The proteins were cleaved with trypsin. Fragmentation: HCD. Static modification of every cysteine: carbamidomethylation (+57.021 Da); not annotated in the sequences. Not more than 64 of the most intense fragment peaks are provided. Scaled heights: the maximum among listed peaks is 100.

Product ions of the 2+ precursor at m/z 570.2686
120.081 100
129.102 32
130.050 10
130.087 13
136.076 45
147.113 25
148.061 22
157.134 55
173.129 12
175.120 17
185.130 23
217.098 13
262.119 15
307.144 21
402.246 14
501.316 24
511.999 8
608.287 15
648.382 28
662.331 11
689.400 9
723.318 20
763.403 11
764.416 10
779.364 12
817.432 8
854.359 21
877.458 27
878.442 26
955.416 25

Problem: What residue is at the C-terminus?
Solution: K, that is, lysine.

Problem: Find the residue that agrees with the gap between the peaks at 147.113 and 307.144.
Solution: The residue matching the gap of 160.031 is cysteine (C) with carbamidomethylation, residue mass 160.031.

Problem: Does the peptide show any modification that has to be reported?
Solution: No.

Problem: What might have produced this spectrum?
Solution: ALTMDGMICK [0.99]

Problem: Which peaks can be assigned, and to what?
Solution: y1-H2O = 129.102 | y1-NH3 = 130.087 | y1 = 147.113 | a2 = 157.134 | b2 = 185.130 | y2 = 307.144 | y5 = 608.287 | y6 = 723.318 | y7 = 854.359 | y8 = 955.416

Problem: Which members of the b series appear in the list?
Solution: b2.